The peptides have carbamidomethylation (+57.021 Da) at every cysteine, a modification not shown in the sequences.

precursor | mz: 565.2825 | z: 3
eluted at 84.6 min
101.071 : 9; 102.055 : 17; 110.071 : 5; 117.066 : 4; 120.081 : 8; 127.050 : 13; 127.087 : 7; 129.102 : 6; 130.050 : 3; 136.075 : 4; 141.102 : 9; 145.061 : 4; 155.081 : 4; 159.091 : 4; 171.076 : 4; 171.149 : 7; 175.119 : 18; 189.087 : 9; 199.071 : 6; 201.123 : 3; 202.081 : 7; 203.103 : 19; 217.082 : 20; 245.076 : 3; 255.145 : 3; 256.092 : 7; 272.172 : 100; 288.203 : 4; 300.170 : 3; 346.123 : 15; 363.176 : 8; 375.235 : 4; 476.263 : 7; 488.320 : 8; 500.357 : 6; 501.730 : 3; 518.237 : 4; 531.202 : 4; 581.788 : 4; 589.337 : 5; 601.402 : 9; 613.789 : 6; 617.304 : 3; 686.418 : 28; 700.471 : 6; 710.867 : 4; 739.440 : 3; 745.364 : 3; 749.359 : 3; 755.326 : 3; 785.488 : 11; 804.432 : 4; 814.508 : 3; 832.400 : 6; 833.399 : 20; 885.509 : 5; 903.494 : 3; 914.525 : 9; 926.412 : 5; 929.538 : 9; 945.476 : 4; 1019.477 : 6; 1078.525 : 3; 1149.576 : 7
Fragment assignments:
175.119	y1+ +R
272.172	y2+ +P
518.237	y4+ +MD
617.304	y5+ +V
745.364	y7+ +GA
832.400	y8+ +S
945.476	y9+ +L
710.867	y14++
145.061	b2+ +GS
749.359	b8+
255.145	y2-NH3+
127.050	b2-H2O+
256.092	b3-H2O+
117.066	a2+
363.176	int PGAH
476.263	int PGAHI
102.055	E immonium
110.071	H immonium
Sequences that fit:
1) GSEPGAHILSGAVMDPR, 99%
Mods: none; Theoretical neutral mass: 1692.8254 Da; Error: +0.2 ppm; Intensity explained: 39%; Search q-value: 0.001

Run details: Peptides were produced with trypsin as the protease. Run on Q Exactive HF, fragmented with HCD.